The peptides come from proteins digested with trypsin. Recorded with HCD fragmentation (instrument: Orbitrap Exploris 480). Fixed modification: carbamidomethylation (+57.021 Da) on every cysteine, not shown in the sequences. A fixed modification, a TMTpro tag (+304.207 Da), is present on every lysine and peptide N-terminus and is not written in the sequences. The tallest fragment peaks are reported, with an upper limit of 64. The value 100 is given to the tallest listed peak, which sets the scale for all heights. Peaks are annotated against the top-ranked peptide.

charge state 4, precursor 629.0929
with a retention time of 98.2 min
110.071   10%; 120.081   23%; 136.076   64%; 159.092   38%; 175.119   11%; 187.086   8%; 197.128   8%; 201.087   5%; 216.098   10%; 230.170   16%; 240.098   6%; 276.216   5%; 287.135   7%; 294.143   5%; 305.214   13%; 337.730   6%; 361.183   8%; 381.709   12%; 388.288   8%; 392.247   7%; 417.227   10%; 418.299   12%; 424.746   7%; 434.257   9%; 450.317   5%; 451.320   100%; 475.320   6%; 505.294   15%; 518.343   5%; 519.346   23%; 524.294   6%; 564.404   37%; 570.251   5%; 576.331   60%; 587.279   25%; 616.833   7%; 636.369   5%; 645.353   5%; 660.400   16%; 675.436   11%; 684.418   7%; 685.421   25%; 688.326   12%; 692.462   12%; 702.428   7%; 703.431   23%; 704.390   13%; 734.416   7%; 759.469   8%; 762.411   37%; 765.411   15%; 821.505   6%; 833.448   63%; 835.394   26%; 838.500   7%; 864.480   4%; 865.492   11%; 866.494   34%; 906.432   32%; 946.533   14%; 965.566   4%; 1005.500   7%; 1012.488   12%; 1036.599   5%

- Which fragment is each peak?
  451.320,y1 +K
564.404,y2 +I
692.462,y3 +Q
821.505,y4 +E
1036.599,y7 +GSA
434.257,b1 +E
505.294,b2 +A
576.331,b3 +A
762.411,b4 +W
833.448,b5 +A
946.533,b6 +I
675.436,y3-NH3
734.416,a4
216.098,internal-GSA
287.135,internal-TNA
159.092,imm. W
305.214,cleaved tag

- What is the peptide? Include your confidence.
  EAAWAITNATSGGSAEQIK - 0.99

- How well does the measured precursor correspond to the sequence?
  Calculation gives m/z 629.0927, hence an error of +0.3 ppm.

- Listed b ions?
  b1, b2, b3, b4, b5 and b6.